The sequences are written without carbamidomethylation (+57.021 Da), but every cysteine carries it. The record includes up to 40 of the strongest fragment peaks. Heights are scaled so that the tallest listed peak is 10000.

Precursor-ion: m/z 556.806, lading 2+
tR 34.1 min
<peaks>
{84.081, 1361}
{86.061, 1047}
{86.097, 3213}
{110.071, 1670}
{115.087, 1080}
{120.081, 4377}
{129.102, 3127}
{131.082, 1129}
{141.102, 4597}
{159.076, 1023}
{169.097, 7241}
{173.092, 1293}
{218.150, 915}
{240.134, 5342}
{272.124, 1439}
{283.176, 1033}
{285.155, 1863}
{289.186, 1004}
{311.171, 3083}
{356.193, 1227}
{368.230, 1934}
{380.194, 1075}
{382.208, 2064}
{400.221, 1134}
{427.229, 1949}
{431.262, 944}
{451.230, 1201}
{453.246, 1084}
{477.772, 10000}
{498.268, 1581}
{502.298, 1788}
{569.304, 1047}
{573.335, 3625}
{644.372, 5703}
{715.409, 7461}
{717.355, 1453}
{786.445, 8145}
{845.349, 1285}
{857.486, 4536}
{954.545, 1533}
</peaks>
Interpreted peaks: [(218.150, "y2"), (289.186, "y3"), (431.262, "y5"), (502.298, "y6"), (573.335, "y7"), (644.372, "y8"), (715.409, "y9"), (786.445, "y10"), (857.486, "y11"), (477.772, "y12^2"), (159.076, "b2"), (129.102, "y1-H2O"), (380.194, "b5-H2O"), (451.230, "b6-H2O"), (131.082, "a2"), (141.102, "PA-CO internal"), (169.097, "PA internal"), (240.134, "PAA internal"), (285.155, "AAAA internal"), (311.171, "PAAA internal"), (382.208, "PAAAA internal"), (453.246, "PAAAAA internal"), (84.081, "immonium K-NH3")]
Rank 1: GTPAAAAAAAAAAK, 0.99
Mods: none; Backbone bonds with an ion: 10 of 13; From protein: Elastin (ELN, P15502); Observed mass: 1111.597 Da; Residues whose order the peaks leave open: G1-T2, A13-K14

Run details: Organism of origin: Homo sapiens. Sample details: material: lung tissue; clinical group: adjacent non-malignant lung tissue; method: nanoLC-MS/MS, Q Exactive Plus, data-dependent, label-free. The technique used to fragment the peptides was HCD.